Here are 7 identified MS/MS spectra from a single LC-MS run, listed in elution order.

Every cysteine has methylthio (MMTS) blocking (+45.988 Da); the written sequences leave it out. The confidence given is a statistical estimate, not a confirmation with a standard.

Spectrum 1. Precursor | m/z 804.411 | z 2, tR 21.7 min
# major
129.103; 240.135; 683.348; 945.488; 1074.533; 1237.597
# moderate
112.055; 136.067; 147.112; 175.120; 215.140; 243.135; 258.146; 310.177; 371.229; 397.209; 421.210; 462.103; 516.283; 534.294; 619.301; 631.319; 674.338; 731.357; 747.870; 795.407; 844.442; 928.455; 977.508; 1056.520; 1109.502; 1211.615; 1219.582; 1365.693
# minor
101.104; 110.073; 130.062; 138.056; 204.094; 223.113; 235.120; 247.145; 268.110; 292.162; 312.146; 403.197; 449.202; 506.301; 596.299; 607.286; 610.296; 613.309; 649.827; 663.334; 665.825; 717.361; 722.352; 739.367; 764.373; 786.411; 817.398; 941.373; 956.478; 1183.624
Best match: IEKYETGRPHSYK
How sure: 0.99
Formula: C72H110N20O22
Bonds covered: 10 of 12
Observed mass: 1606.807 Da
Order not fixed by the main ion series: G7-R8, P9-H10
Annotation: [(110.073, "imm(H)"), (129.103, "y1-H2O+"), (147.112, "y1+"), (215.140, "a2+"), (235.120, "internal PH"), (240.135, "internal EK-H2O"), (243.135, "b2+"), (258.146, "internal EK"), (310.177, "y2+"), (371.229, "b3+"), (397.209, "y3+"), (403.197, "internal EKY-H2O"), (421.210, "internal EKY"), (506.301, "a4+"), (516.283, "b4-H2O+"), (534.294, "b4+"), (610.296, "y10-H2O++"), (613.309, "y5-H2O+"), (619.301, "y10++"), (631.319, "y5+"), (649.827, "b11++"), (663.334, "b5+"), (674.338, "y11-H2O++"), (683.348, "y11++"), (722.352, "b12-H2O++"), (731.357, "b12++"), (747.870, "y12++"), (795.407, "parent-H2O++"), (844.442, "y7+"), (928.455, "y8-NH3+"), (945.488, "y8+"), (977.508, "b8+"), (1056.520, "y9-H2O+"), (1074.533, "y9+"), (1183.624, "a10+"), (1211.615, "b10+"), (1219.582, "y10-H2O+"), (1237.597, "y10+"), (1365.693, "y11+")]

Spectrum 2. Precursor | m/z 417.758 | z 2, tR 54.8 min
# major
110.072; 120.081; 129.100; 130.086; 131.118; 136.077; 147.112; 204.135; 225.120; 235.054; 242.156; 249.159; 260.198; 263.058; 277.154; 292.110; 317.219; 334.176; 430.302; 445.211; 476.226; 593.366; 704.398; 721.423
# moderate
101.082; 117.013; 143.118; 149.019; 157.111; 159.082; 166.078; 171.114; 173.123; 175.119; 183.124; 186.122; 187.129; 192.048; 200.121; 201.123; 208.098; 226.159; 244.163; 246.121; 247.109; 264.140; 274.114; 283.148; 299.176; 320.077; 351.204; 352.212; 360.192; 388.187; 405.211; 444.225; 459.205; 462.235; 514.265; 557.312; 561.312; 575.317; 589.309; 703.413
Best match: IQYIGLK
How sure: 0.99
Formula: C40H67N9O10
Bonds covered: 6 of 6
Observed mass: 833.501 Da
Order not fixed by the main ion series: none
Annotation: [(130.086, "y1-NH3+"), (136.077, "imm(Y)"), (143.118, "internal IG-CO"), (147.112, "y1+"), (171.114, "internal IG"), (225.120, "b2-NH3+"), (249.159, "internal YI-CO"), (260.198, "y2+"), (277.154, "internal YI"), (317.219, "y3+"), (334.176, "internal YIG"), (388.187, "b3-NH3+"), (405.211, "b3+"), (430.302, "y4+"), (462.235, "internal QYIG"), (557.312, "b5-H2O+"), (575.317, "b5+"), (593.366, "y5+"), (704.398, "y6-NH3+"), (721.423, "y6+")]

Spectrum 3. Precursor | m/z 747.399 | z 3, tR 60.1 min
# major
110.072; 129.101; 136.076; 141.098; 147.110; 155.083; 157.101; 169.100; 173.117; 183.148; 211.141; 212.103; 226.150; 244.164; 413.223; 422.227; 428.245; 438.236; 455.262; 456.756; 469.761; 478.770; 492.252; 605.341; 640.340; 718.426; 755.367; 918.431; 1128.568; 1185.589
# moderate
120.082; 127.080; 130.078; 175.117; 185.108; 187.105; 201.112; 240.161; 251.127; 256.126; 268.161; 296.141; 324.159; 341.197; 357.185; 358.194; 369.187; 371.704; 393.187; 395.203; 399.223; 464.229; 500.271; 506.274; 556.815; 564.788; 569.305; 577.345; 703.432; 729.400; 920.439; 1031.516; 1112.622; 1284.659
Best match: LPASHVIHTVGPIYDANPNPK
How sure: 0.99
Formula: C102H158N28O29
Bonds covered: 15 of 20
Species: Solanum tuberosum
Observed mass: 2239.175 Da
Order not fixed by the main ion series: L1-P2, A3-H5, P18-N19, P20-K21
Annotation: [(110.072, "imm(H)"), (129.101, "y1-H2O+"), (136.076, "imm(Y)"), (155.083, "internal GP"), (183.148, "a2+"), (211.141, "b2+"), (212.103, "internal NP"), (244.164, "y2+"), (393.187, "internal PASH"), (395.203, "internal ASHV"), (428.245, "b8++"), (438.236, "y4-NH3+"), (455.262, "y4+"), (469.761, "b9-H2O++"), (478.770, "b9++"), (506.274, "b5+"), (556.815, "b11++"), (564.788, "y10++"), (569.305, "y5+"), (577.345, "a6+"), (605.341, "b6+"), (640.340, "y6+"), (718.426, "b7+"), (755.367, "y7+"), (918.431, "y8+"), (1031.516, "y9+"), (1112.622, "b11+"), (1128.568, "y10+"), (1185.589, "y11+"), (1284.659, "y12+")]

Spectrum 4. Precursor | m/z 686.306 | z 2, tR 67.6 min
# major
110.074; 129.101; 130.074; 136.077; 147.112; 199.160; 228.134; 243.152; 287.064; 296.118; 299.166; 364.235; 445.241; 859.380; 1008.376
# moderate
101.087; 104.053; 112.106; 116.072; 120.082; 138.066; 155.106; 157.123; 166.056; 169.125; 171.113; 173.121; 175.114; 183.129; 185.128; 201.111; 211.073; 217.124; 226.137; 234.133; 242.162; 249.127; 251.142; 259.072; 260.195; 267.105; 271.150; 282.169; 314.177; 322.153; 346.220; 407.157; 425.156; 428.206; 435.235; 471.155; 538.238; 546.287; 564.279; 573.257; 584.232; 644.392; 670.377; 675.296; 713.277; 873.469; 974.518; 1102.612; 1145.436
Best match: LLHCPSHLECK
How sure: 0.99
Formula: C57H94N16O15S4
Bonds covered: 7 of 10
Observed mass: 1370.597 Da
Order not fixed by the main ion series: P5-S6, E9-C10
Annotation: [(110.074, "imm(H)"), (147.112, "y1+"), (322.153, "internal PSH"), (346.220, "b3-H2O+"), (364.235, "b3+"), (425.156, "y3+"), (435.235, "internal PSHL"), (538.238, "y4+"), (564.279, "internal PSHLE"), (675.296, "y5+"), (713.277, "internal PSHLEC"), (859.380, "y7+"), (1008.376, "y8+"), (1145.436, "y9+")]

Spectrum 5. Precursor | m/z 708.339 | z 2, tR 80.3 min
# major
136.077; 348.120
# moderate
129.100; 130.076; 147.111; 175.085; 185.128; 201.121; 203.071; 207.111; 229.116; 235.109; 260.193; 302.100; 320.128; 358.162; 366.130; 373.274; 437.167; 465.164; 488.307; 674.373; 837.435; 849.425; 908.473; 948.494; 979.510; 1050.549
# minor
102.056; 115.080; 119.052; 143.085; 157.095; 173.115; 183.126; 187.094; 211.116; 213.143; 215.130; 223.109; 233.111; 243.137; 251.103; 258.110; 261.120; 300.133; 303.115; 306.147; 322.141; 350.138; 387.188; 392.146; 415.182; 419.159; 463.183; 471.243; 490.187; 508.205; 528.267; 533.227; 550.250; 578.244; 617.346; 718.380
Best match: DSYAAAYGEDLLK
How sure: 0.99
Formula: C63H94N14O23
Bonds covered: 8 of 12
Observed mass: 1414.663 Da
Order not fixed by the main ion series: D1-Y3, D10-L12
Annotation: [(102.056, "imm(E)"), (136.077, "imm(Y)"), (147.111, "y1+"), (207.111, "internal YA-CO"), (223.109, "internal SY-CO"), (235.109, "internal YA"), (251.103, "internal SY"), (302.100, "internal GED"), (306.147, "internal YAA"), (322.141, "internal SYA"), (348.120, "b3-H2O+"), (350.138, "internal YGE"), (358.162, "internal EDL"), (366.130, "b3+"), (415.182, "internal GEDL"), (419.159, "b4-H2O+"), (437.167, "b4+"), (465.164, "internal YGED"), (471.243, "internal EDLL"), (488.307, "y4+"), (508.205, "b5+"), (617.346, "y5+"), (674.373, "y6+"), (837.435, "y7+"), (908.473, "y8+"), (979.510, "y9+"), (1050.549, "y10+")]

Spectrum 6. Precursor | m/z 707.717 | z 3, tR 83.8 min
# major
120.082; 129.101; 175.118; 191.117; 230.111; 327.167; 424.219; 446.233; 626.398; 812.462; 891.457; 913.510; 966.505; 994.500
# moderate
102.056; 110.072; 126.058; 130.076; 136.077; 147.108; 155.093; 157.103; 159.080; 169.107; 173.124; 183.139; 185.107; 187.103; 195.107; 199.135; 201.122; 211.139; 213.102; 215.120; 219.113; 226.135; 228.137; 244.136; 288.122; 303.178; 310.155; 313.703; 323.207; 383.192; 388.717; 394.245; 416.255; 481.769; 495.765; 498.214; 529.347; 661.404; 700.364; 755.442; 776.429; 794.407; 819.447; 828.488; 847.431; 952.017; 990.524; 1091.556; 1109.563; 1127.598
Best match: FAPPKAPGIDDVTGEPLIQR
How sure: 0.98
Formula: C96H153N25O29
Bonds covered: 10 of 19
Observed mass: 2120.129 Da
Order not fixed by the main ion series: F1-A2, P3-D10
Annotation: [(102.056, "imm(E)"), (120.082, "imm(F)"), (175.118, "y1+"), (191.117, "a2+"), (201.122, "internal VT"), (219.113, "b2+"), (303.178, "y2+"), (313.703, "y5++"), (323.207, "internal PPK"), (383.192, "internal PGID"), (394.245, "internal APPK"), (529.347, "y4+"), (626.398, "y5+"), (755.442, "y6+"), (812.462, "y7+"), (913.510, "y8+"), (952.017, "y18++"), (1091.556, "b11-H2O+"), (1109.563, "b11+"), (1127.598, "y10+")]

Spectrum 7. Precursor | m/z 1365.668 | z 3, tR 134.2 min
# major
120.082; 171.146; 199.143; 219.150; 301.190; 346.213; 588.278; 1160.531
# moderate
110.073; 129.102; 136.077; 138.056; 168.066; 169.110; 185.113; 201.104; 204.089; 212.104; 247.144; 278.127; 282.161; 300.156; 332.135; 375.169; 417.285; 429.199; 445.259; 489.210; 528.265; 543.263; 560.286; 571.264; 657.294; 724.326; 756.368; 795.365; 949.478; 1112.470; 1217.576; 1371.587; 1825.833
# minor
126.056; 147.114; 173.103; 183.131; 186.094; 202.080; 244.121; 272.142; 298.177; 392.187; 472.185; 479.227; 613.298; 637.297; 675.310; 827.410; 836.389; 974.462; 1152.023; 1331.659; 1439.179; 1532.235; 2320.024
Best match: VVFVPNYNVSVAEMLIPGSELSQHISTAGMEASGTSNMK
How sure: 0.90
Formula: C177H284N46O59S3
Bonds covered: 13 of 38
Species: Solanum tuberosum
Observed mass: 4093.982 Da
Order not fixed by the main ion series: P5-V9, S10-V11, A12-I16, P17-I25, S26-A28, G29-E31, G34-T35, S36-M38
Annotation: [(110.073, "imm(H)"), (120.082, "imm(F)"), (129.102, "y1-H2O+"), (136.077, "imm(Y)"), (147.114, "y1+"), (171.146, "a2+"), (199.143, "b2+"), (212.104, "internal PN"), (219.150, "internal VF-CO"), (247.144, "internal VF"), (300.156, "internal VAE"), (346.213, "b3+"), (375.169, "y3-NH3+"), (479.227, "y4+"), (489.210, "internal PNYN"), (588.278, "internal PNYNV"), (637.297, "y6+"), (675.310, "internal PNYNVS"), (724.326, "y7+"), (795.365, "y8+"), (1112.470, "y11+"), (1152.023, "y23-NH3++"), (1160.531, "y23++"), (1371.587, "y14+"), (1439.179, "y28++"), (1532.235, "y30++"), (1825.833, "y35++"), (2320.024, "y23+")]

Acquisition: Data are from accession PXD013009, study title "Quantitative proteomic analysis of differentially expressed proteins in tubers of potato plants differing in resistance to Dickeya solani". The origin of the sample is Solanum tuberosum. The study compares tuber proteomes of potato cultivars and diploid Solanum hybrid clones that are highly resistant or susceptible to the soft-rot bacterium Dickeya solani. Tubers were wounded and inoculated with bacteria, mock-inoculated with water, or left intact, and sampled 8 hours later for label-free proteomics. Recorded for this sample: material: tuber tissue. The digestion used trypsin. Instrument for these spectra: Q Exactive.